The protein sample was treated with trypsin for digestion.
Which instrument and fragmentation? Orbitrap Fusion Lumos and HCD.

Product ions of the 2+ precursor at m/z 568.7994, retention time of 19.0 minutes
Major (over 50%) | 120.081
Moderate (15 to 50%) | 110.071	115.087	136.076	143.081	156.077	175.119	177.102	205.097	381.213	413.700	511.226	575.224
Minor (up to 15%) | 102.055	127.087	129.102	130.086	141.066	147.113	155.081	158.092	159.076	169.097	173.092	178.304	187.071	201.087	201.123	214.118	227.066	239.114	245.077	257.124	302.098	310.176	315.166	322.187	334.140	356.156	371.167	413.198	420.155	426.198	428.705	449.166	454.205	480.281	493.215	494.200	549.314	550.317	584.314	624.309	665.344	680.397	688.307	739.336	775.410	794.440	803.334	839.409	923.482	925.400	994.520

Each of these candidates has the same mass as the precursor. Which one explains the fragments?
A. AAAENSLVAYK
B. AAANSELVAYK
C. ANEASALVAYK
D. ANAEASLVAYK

Choice A, AAAENSLVAYK. b and y ions matched: 10 for A, 8 for B, 4 for C and 6 for D.

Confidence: almost certain, 99%
Explained peaks:
102.06	imm. E
115.09	a2
129.10	y1-H2O
130.09	y1-NH3
136.08	imm. Y
143.08	b2
147.11	y1
214.12	b3
310.18	y2
315.17	int NSL
381.21	y3
480.28	y4
680.40	y6
794.44	y7
923.48	y8
994.52	y9